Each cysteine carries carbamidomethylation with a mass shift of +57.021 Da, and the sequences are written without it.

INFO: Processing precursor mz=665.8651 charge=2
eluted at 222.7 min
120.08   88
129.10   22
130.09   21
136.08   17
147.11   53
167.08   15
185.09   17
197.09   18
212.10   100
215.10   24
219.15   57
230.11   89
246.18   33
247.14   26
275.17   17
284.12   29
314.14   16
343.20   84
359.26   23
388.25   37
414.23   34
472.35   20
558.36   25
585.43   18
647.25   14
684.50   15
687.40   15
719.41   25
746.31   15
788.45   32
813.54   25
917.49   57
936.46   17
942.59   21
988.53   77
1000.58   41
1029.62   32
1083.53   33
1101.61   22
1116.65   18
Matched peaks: 147.11 is y1; 275.17 is y2; 388.25 is y3; 558.36 is y5; 687.40 is y6; 788.45 is y7; 917.49 is y8; 988.53 is y9; 1101.61 is y10; 230.11 is b2; 343.20 is b3; 414.23 is b4; 129.10 is y1-H2O; 130.09 is y1-NH3; 212.10 is b2-H2O
Sequence: [Carbamyl]-SVLAETEGILQK
Certainty: 99%
Modified residues: carbamylation on the N-terminus
Elemental formula: C57H99N15O21
Error: +1.2 ppm
Share of listed intensity explained: 51%
Taxon: Homo sapiens
Precursor neutral mass: 1329.716 Da
Stretches of unproven order: S1-V2, G8-I9

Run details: Sample origin: Homo sapiens. Sample conditions: material: cell line; strain: 59M. Proteolysis: trypsin. For these spectra the fragmentation method was HCD.